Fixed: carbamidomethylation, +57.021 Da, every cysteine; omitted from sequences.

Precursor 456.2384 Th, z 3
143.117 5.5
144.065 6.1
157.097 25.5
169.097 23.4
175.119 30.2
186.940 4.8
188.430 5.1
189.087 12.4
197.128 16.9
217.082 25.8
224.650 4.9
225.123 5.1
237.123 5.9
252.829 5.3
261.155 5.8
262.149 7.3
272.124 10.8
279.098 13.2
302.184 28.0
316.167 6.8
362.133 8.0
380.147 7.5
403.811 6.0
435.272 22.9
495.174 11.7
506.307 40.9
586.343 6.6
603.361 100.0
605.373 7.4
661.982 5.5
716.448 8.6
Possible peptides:
* GVDTYDIPAFLR, probability 99%
Formula: C63H95N15O19; Precursor mass error: +0.4 ppm; Explained intensity: 79%; Cleavages seen: 7 of 11; Residues the ladder does not order: G1-V2, T4-D6, F10-L11
Peaks accounted for: 157.097: b2 | 169.097: internal PA | 175.119: y1 | 189.087: internal DT-CO | 217.082: internal DT | 272.124: b3 | 279.098: internal YD | 302.184: y5^2+ | 316.167: internal PAF | 362.133: internal DTY-H2O | 380.147: internal DTY | 435.272: y3 | 495.174: internal DTYD | 506.307: y4 | 603.361: y5 | 716.448: y6

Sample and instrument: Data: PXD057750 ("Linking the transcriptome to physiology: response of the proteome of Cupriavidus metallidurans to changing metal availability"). The analysed material came from Cupriavidus metallidurans CH34. Proteolytic enzyme: trypsin. Acquisition details: instrument Orbitrap Exploris 480, fragmentation HCD.